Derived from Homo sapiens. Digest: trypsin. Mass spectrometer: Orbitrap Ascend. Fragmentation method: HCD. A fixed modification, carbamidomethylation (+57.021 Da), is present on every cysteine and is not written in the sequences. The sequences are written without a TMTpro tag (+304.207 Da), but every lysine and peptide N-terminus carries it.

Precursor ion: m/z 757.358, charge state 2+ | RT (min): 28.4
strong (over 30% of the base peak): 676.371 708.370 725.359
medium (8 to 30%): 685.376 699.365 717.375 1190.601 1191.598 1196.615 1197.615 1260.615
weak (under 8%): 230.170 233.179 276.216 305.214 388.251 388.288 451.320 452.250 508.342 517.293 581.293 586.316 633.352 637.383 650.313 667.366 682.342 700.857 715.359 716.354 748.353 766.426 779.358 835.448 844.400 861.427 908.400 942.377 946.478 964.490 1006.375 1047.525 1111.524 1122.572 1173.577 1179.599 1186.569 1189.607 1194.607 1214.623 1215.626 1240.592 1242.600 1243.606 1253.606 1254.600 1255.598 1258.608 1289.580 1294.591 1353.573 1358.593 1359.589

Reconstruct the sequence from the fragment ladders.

Given a precursor m/z of 757.358 and a charge of 2+, the neutral mass equals 1512.701 Da.

Here is the y series, read from the C-terminus and starting from water plus a proton (19.018):
y1 451.320: +432.302 = K(+304.21)
y2 508.342: +57.022 = G
y3 637.383: +129.041 = E
y4 766.426: +129.043 = E
What is left from the last y ion to MH+: 747.28 = a stretch of undetermined residues

b series read N-terminus first; origin at a proton (1.007):
b1 452.250: +451.243 = M(+15.99) with the terminal +304.21
b2 581.293: +129.043 = E
b 1006.375: +425.082 = a stretch of undetermined residues
Last b -> MH+ - H2O (whole peptide): 489.32 = a mass that would fit G + K(+304.21)

From b 581.293, y 766.426 and the neutral mass: 167.00 = S(+79.97)

The sequence assigned to this spectrum is M(ox)ES(ph)EEGK, and its computed mass is 1512.703 Da.

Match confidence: near certain, 99%
Matched peaks: y1 (451.320); y2 (508.342); y3 (637.383); y4 (766.426); b1 (452.250); b2 (581.293); b5 (1006.375); y5-H3PO4 (835.448); y6-H3PO4 (964.490); b2-CH4SO (517.293); b3-H3PO4 (650.313); b4-H3PO4 (779.358); b5-H3PO4 (908.400); b5-CH4SO (942.377); prec-H3PO4++ (708.370); prec-CH4SO++ (725.359); prec-H2O++ (748.353); whole tag (305.214)